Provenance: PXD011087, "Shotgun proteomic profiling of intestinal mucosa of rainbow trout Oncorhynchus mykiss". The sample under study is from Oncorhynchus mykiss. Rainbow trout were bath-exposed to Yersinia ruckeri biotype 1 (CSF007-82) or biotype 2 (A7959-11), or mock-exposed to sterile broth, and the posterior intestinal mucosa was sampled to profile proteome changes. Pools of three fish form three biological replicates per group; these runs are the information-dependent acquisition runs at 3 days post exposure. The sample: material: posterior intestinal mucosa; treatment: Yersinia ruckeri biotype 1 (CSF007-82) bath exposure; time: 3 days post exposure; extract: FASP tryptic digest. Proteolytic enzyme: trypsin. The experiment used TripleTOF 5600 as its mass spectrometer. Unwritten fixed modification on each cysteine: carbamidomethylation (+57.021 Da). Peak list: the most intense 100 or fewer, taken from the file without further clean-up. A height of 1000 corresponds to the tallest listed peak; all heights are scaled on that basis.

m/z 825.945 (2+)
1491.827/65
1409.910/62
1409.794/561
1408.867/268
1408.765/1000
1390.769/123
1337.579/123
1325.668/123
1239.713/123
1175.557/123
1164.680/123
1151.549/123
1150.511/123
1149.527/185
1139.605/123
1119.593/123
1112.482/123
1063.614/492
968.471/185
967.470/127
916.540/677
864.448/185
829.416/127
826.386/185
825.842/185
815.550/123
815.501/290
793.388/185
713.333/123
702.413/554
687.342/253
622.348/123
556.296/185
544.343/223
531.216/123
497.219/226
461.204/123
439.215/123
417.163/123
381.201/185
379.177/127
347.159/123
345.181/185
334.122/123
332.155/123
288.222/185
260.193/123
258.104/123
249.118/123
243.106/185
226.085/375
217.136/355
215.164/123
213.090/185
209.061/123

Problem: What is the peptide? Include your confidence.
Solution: NQPFTFTLGTGQVIK
Chance of being right: 0.99

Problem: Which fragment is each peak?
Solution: 260.193 = y2, 544.343 = y5, 702.413 = y7, 815.501 = y8, 916.540 = y9, 1063.614 = y10, 1164.680 = y11, 1408.765 = y13, 243.106 = b2, 1390.769 = y13-H2O, 226.085 = b2-NH3

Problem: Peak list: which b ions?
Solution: b2.

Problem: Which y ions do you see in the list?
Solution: y2, y5, y7, y8, y9, y10, y11 and y13.